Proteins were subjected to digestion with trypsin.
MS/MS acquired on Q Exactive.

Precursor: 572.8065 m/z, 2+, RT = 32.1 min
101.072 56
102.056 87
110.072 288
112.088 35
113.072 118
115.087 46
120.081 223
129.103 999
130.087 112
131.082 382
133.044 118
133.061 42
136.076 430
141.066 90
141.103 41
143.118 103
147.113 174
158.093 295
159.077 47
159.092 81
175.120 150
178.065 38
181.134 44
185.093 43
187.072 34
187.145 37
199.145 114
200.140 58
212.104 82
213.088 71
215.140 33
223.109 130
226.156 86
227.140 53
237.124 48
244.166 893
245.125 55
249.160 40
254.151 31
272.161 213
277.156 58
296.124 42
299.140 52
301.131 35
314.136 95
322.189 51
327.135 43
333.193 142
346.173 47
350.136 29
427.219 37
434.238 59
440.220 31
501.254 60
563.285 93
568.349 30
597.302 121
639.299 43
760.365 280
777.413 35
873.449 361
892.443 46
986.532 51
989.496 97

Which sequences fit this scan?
{"[Carbamidomethyl]-TLIYYATSR": "strong"}

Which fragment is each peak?
y1 175.120 | y4 434.238 | y5 597.302 | y6 760.365 | y7 873.449 | y8 986.532 | b1 159.077 | b2 272.161 | y1-17 158.093 | y2-17 245.125 | y3-17 346.173 | b2-18 254.151 | a1 131.082 | a2 244.166 | internal IY-28 249.160 | internal IY 277.156 | internal YY-28 299.140 | internal YY 327.135 | internal IYY 440.220 | immonium R-17 112.088 | immonium Y 136.076

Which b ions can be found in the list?
b1 and b2.

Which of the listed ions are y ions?
y1, y4, y5, y6, y7 and y8.

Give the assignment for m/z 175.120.
The annotation at m/z 175.120 is y1, which stands for the last residue (R), charge 1+.